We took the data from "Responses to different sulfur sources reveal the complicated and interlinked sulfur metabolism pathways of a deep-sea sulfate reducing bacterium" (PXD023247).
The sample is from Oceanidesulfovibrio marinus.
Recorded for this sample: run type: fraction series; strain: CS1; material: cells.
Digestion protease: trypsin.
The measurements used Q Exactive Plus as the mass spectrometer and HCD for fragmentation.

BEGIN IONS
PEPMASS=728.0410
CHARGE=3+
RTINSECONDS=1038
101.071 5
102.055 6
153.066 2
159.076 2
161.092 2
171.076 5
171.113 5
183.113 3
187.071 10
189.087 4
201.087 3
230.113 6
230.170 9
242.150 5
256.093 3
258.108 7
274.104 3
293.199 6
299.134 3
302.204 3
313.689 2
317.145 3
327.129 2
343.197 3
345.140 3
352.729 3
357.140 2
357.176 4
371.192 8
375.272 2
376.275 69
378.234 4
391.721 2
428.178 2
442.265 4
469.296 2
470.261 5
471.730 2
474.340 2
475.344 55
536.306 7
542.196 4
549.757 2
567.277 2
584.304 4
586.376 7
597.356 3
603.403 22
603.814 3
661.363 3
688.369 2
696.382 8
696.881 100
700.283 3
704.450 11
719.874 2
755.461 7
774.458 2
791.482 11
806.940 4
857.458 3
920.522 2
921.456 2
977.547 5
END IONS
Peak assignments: 376.28 -> y1; 475.34 -> y2; 603.40 -> y3; 302.20 -> y3++; 704.45 -> y4; 352.73 -> y4++; 791.48 -> y5; 920.52 -> y6; 977.55 -> y7; 171.11 -> b2; 242.15 -> b3; 371.19 -> b4; 470.26 -> b5; 584.30 -> b6; 586.38 -> y3-NH3; 774.46 -> y5-NH3; 567.28 -> b6-NH3; 343.20 -> a4; 442.27 -> a5; 159.08 -> int. SA; 161.09 -> int. ST-CO; 171.08 -> int. ST-H2O; 187.07 -> int. GE; 189.09 -> int. ST; 201.09 -> int. AE; 230.11 -> int. TQ; 256.09 -> int. GES-H2O; 258.11 -> int. GAE; 274.10 -> int. GES; 299.13 -> int. STQ-H2O; 317.15 -> int. STQ; 345.14 -> int. SAGE; 357.18 -> int. GAEV; 101.07 -> Imm-Q; 102.06 -> Imm-E; 230.17 -> intact tag
Possible peptides: {"LGAEVNSTTSSSAGESTQVK[TMT6plex]": 0.99}
Modifications: a TMT 6/10/11-plex tag on K20; Intensity explained: 62%; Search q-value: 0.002; Organism: Oceanidesulfovibrio marinus; Precursor neutral mass: 2181.101 Da; Order not shown by the fragments: L1-G2, S7-A13